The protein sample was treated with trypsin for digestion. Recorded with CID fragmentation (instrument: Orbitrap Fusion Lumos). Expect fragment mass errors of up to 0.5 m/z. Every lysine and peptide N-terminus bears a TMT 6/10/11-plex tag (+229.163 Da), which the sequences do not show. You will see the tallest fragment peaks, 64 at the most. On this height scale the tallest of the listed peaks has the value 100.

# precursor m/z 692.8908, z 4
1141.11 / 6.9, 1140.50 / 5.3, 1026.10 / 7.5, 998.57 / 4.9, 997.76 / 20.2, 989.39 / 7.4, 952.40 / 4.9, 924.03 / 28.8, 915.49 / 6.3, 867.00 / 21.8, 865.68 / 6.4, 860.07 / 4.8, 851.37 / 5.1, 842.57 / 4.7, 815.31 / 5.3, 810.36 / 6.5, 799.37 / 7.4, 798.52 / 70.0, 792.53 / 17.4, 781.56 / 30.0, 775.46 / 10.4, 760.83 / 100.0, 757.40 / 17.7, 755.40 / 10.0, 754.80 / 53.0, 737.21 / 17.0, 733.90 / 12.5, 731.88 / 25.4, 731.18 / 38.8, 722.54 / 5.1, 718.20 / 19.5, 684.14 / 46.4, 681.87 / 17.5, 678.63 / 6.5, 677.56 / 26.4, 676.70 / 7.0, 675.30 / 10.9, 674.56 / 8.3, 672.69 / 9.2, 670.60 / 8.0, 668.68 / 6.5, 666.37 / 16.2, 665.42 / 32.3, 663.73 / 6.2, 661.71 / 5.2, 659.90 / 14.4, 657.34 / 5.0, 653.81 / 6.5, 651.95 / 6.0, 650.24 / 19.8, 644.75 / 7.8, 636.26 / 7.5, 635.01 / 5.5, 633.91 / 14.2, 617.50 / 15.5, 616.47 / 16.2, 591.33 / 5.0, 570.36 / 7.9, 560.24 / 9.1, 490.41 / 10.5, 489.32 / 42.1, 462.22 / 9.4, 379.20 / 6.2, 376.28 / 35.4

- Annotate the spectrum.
  y1 +K = 376.28 | y2 +L = 489.32 | y3 +A = 560.24 | y6 +GTG = 775.46 | y11++ = 653.81 | b10++ = 650.24 | b11++ +Y = 731.88 | b12++ +V = 781.56 | b14++ +GN = 867.00 | b15++ +N = 924.03 | b16++ +F = 997.76 | b17++ +G = 1026.10 | b20++ +TGA = 1140.50 | y6-H2O = 757.40 | y2 isotope = 490.41

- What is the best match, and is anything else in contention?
  1. ILAAETDRLSYVGNNFGTGALK 99%

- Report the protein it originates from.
  DNA-directed RNA polymerase I subunit RPA49 (POLR1E, Q9GZS1), residues 59 to 80.

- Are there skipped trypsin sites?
  1; cleavage was missed after R8.

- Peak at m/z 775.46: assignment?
  The peak at m/z 775.46 comes from y6, that is, the last 6 residues (GTGALK), charge 1+.